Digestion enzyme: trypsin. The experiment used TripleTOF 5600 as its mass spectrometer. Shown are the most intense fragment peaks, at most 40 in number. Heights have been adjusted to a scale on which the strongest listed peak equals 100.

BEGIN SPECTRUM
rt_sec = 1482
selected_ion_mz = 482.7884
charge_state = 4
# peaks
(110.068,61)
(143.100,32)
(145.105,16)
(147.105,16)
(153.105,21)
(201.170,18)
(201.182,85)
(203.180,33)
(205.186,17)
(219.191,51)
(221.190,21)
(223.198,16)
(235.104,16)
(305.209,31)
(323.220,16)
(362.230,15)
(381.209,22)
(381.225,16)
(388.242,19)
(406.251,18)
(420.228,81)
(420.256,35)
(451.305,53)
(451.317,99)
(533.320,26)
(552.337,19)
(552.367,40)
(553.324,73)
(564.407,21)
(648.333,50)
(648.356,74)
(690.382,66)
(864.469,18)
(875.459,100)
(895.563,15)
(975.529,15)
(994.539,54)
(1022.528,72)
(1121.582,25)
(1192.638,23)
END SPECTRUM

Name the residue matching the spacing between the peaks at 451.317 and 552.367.
The observed gap, 101.050, agrees with the residue mass of threonine (T), 101.048.

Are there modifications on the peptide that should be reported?
Yes. What should be reported: an iTRAQ 8-plex tag on the N-terminus and an iTRAQ 8-plex tag on K12.

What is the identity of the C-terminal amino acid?
It is lysine (K).

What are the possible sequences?
(itraq8)-TFHANFVAAITK(itraq8) (99%)

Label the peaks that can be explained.
H immonium 110.068, whole tag 305.209, b_4++ 381.209, b_1+ 406.251, y_1+ 451.317, y_2+ 552.367, b_2+ 553.324, b_3+ 690.382, b_5+ 875.459, a_6+ 994.539, b_6+ 1022.528, b_7+ 1121.582, b_8+ 1192.638